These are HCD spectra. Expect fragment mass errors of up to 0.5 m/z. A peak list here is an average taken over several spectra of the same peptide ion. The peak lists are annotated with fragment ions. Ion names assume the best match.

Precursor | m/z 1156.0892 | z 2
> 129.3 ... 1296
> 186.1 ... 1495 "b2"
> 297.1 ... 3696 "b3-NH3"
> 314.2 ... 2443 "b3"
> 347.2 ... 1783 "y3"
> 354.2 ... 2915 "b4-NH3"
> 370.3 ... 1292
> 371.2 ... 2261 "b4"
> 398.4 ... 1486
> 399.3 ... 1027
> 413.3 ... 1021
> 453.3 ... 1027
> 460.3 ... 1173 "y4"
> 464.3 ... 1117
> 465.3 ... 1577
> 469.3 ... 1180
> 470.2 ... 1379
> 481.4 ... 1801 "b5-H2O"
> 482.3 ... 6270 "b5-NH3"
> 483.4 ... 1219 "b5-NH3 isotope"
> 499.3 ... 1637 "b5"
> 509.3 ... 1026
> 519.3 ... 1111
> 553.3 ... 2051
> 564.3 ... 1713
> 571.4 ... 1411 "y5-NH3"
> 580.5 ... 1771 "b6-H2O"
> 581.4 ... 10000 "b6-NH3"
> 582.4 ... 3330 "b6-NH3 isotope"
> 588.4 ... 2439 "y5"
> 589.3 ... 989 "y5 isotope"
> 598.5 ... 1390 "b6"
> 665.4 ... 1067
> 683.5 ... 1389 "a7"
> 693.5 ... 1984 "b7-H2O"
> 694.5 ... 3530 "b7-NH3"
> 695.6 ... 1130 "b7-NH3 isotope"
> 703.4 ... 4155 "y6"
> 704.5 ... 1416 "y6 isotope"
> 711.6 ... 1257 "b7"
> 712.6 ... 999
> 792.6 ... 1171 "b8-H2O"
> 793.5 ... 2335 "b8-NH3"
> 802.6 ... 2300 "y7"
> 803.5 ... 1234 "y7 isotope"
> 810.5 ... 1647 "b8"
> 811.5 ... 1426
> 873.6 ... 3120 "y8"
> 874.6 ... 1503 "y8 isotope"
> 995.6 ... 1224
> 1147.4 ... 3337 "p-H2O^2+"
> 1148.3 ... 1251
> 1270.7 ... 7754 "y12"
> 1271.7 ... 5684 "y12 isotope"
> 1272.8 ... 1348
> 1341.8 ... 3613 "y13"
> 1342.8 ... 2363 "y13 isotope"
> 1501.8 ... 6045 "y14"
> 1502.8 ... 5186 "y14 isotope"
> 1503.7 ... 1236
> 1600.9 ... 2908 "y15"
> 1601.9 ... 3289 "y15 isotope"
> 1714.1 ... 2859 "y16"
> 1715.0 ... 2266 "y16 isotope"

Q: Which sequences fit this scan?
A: QGQGQVLVC[Carbamidomethyl]APSNVAVDQLAEK, probability 99%